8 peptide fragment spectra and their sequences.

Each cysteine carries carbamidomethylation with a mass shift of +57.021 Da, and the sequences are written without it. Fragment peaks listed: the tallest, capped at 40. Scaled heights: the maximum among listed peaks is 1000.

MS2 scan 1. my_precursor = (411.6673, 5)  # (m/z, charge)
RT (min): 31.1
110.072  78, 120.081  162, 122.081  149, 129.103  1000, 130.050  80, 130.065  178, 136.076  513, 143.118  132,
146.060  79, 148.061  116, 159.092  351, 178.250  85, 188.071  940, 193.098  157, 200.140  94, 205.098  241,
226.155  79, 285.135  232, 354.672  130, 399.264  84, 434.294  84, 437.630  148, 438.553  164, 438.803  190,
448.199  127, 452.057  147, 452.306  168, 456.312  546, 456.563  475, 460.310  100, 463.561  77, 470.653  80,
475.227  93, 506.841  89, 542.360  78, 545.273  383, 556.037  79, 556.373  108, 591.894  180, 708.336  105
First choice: KRKGKSKAKAVKVAKGLAW 90%
Protein: Protein LLP homolog (LLPH, Q9BRT6); Neutral mass: 2053.300 Da
Ions assigned: 159.09: immonium W, 205.10: y1, 591.89: b11 2+, 452.31: b4-H2O, 437.63: b12 3+, 556.37: b16 3+ M+1, 506.84: b9 2+, 470.65: b13 3+, 556.04: b16 3+, 542.36: b10 2+

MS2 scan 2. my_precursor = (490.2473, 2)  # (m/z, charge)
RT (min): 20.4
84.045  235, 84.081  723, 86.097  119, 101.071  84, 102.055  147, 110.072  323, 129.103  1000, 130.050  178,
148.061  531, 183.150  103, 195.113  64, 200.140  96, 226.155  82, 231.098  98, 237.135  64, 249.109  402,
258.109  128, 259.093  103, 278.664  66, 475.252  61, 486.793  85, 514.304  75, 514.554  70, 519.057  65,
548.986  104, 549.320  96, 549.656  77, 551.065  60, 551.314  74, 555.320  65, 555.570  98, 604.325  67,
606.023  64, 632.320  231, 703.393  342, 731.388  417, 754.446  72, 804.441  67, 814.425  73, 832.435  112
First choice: GTVRSMVTE 90%
Protein: Centromere protein V (CENPV, Q7Z7K6); Neutral mass: 978.480 Da
Ions assigned: 148.06: y1, 731.39: b7, 249.11: y2, 703.39: a7, 84.05: immonium E-H2O, 632.32: b6, 130.05: y1-H2O, 102.06: immonium E, 832.44: b8, 231.10: y2-H2O, 814.43: b8-H2O, 804.44: a8, 604.33: a6

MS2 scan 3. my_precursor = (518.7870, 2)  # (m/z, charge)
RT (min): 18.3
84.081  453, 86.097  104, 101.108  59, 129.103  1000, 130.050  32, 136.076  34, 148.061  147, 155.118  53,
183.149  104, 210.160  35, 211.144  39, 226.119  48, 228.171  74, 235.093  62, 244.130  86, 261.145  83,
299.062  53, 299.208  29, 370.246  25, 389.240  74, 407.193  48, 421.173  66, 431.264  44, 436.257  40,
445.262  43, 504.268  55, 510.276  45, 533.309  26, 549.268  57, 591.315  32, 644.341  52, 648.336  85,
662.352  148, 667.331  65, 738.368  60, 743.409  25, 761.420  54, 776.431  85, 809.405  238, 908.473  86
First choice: KVAAYDKLE 99%
Protein: Myosin-9 (MYH9, P35579); Neutral mass: 1035.559 Da
Ions assigned: 84.08: immonium K-NH3, 809.41: y7, 148.06: y1, 86.10: immonium L/I, 908.47: y8, 776.43: b7, 648.34: b6, 261.15: y2, 389.24: y3, 228.17: b2, 421.17: int. AAYD, 667.33: y5, 738.37: y6, 101.11: a1, 504.27: y4, 407.19: int. YDK, 510.28: parent-NH3 2+, 445.26: b8 2+, 436.26: b8-H2O 2+, 211.14: b2-NH3, 210.16: b2-H2O, 136.08: immonium Y, 130.05: y1-H2O, 299.21: b3, 533.31: b5, 370.25: b4

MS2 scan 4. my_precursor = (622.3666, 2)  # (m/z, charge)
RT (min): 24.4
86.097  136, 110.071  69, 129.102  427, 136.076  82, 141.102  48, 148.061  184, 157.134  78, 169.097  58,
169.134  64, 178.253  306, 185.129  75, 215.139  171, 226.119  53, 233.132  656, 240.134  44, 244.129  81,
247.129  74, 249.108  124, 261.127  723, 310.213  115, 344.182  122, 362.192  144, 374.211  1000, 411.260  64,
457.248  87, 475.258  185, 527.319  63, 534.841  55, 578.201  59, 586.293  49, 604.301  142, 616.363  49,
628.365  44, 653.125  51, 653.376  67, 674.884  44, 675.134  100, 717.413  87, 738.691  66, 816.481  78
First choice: LADKVTKLQVE 90%
Protein: Myosin-9 (MYH9, P35579); Neutral mass: 1242.719 Da
Ions assigned: 148.06: y1, 86.10: immonium L/I, 717.41: y6, 157.13: a2, 816.48: y7, 185.13: b2, 247.13: y2, 527.32: b5, 616.36: y5, 628.37: b6

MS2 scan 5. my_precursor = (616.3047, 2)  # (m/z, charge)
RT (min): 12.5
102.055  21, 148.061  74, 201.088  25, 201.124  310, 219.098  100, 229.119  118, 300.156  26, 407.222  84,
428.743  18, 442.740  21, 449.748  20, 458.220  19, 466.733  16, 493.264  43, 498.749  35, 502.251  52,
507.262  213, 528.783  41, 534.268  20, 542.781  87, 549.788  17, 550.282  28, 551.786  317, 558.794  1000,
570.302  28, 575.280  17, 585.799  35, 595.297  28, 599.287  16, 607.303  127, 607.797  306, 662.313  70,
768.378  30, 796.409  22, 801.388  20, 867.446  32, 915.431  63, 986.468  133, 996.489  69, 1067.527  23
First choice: DIANRSRAEAE 99%
Neutral mass: 1230.595 Da
Ions assigned: 558.79: y10 2+, 201.12: a2, 607.80: parent-NH3 2+, 507.26: b9 2+, 986.47: y9-NH3, 607.30: parent-H2O 2+, 229.12: b2, 219.10: y2, 542.78: b10 2+, 407.22: b7 2+, 148.06: y1, 662.31: y6, 996.49: b9-NH3, 915.43: y8-NH3, 502.25: y9 2+, 498.75: b9-NH3 2+, 867.45: b8-NH3, 550.28: y10-NH3 2+, 570.30: b5, 300.16: b3, 201.09: y2-H2O, 1067.53: b10-NH3, 796.41: b7-NH3, 442.74: b8 2+, 102.06: immonium E, 801.39: y7-NH3, 534.27: b10-NH3 2+, 458.22: y8-NH3 2+, 575.28: y5, 549.79: y10-H2O 2+, 466.73: y8 2+

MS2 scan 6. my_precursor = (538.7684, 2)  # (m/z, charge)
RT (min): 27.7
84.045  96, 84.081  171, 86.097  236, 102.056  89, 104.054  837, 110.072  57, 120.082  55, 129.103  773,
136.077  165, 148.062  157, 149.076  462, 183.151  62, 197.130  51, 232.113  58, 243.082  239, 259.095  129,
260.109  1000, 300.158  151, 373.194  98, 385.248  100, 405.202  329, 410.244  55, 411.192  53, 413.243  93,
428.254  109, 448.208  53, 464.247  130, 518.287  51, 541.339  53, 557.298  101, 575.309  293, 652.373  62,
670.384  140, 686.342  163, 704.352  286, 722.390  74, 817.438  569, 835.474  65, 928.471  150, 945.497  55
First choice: MQIEGLKEE 99%
Neutral mass: 1075.522 Da
Ions assigned: 260.11: b2, 104.05: immonium M, 817.44: y7, 405.20: y3, 575.31: y5, 704.35: y6, 243.08: b2-NH3, 86.10: immonium L/I, 84.08: immonium K-NH3, 686.34: y6-H2O, 148.06: y1, 300.16: int. IEG, 928.47: y8-NH3, 464.25: y8-H2O 2+, 259.10: y2-H2O, 428.25: int. EGLK, 557.30: y5-H2O, 373.19: b3, 84.05: immonium E-H2O, 413.24: int. IEGL, 102.06: immonium E, 232.11: a2, 945.50: y8, 518.29: y4

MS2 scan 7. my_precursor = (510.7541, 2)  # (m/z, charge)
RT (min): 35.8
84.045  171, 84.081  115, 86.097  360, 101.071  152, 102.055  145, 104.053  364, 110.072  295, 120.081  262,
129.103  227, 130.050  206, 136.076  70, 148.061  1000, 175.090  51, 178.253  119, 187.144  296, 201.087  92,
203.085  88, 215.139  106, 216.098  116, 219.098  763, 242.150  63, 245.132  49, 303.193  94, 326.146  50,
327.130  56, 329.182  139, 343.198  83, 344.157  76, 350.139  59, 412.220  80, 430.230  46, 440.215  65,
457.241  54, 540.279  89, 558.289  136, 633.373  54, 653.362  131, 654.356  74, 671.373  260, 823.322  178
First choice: TLQSQLMAE 99%
Protein: Myosin-9 (MYH9, P35579); Neutral mass: 1019.494 Da
Ions assigned: 148.06: y1, 219.10: y2, 104.05: immonium M, 86.10: immonium L/I, 187.14: a2, 671.37: b6, 130.05: y1-H2O, 84.05: immonium E-H2O, 101.07: immonium Q, 102.06: immonium E, 329.18: int. LQS, 558.29: b5, 653.36: b6-H2O, 216.10: int. QS, 215.14: b2, 201.09: y2-H2O, 540.28: b5-H2O, 203.09: int. MA, 343.20: b3, 412.22: b4-H2O, 344.16: int. QSQ, 242.15: int. LQ, 350.14: y3, 457.24: int. LQSQ, 175.09: int. MA-CO, 326.15: int. QSQ-H2O, 245.13: int. LM, 430.23: b4

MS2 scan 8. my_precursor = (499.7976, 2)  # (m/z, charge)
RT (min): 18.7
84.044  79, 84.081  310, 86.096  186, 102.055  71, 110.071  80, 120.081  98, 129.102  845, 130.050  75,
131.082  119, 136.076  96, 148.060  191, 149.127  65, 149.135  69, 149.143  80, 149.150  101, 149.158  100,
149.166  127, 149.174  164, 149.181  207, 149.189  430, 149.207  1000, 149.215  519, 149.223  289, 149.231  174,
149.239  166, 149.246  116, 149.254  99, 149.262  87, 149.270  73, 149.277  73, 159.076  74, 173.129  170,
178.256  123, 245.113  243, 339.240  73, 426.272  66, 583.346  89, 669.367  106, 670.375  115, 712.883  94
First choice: SLKSPLKPE 99%
Protein: Poly [ADP-ribose] polymerase 2 (PARP2, Q9UGN5); Neutral mass: 997.581 Da
Ions assigned: 84.08: immonium K-NH3, 245.11: y2, 148.06: y1, 86.10: immonium L/I, 173.13: a2, 670.38: y6, 583.35: y5, 84.04: immonium E-H2O, 130.05: y1-H2O, 102.06: immonium E, 426.27: b8 2+

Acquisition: The analysed material came from Homo sapiens. Sample conditions: material: cell lysate affinity pull-down; extract: anti-HA pull-down. Proteins were cut into peptides with Glu-C. Instrument and fragmentation method: Orbitrap Fusion Lumos, HCD.